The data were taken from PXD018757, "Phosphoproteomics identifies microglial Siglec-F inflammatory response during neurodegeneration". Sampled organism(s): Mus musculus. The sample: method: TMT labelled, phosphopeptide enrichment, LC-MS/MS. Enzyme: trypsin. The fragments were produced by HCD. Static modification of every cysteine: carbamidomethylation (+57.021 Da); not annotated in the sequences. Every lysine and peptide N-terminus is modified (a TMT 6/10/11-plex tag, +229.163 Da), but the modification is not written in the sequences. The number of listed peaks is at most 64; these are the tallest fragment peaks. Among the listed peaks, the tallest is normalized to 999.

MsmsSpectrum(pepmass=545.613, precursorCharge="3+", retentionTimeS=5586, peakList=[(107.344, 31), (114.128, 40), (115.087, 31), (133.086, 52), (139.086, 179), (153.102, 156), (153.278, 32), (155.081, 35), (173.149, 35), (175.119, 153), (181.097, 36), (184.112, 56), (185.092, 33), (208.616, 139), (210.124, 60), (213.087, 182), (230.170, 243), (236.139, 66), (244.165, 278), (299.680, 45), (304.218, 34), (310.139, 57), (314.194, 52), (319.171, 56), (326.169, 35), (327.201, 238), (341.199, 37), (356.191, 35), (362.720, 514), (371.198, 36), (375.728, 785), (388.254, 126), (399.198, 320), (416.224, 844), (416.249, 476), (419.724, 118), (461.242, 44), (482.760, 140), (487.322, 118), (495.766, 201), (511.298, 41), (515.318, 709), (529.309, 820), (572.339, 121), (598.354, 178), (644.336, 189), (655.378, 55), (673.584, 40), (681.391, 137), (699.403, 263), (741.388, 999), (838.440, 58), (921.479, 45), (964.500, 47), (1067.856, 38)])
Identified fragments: y1 = 175.12 | y3 = 319.17 | y4 = 416.22 | y4^2 = 208.62 | y5 = 529.31 | y6 = 644.34 | y7 = 741.39 | y7^2 = 371.20 | y8 = 838.44 | y8^2 = 419.72 | b1 = 416.25 | b2 = 515.32 | y4-NH3 = 399.20 | y5-H2O = 511.30 | y9-H3PO4 = 921.48 | y9-H3PO4^2 = 461.24 | b3-H2O = 598.35 | b4-H3PO4 = 699.40 | a1 = 388.25 | a2 = 487.32 | internal PG = 155.08 | internal PD-CO = 185.09 | internal PD = 213.09 | internal PPD = 310.14 | internal PDI = 326.17 | intact tag = 230.17
Proposed sequence: WVTT[Phospho]PPDIPGSR
Posterior probability: 80%
Other possibilities: WVT[Phospho]TPPDIPGSR (20%)
Same sequence; the site is what is uncertain.
From protein: Mitochondrial outer membrane protein SLC25A46 (Slc25a46, Q9CQS4) | Species: Mus musculus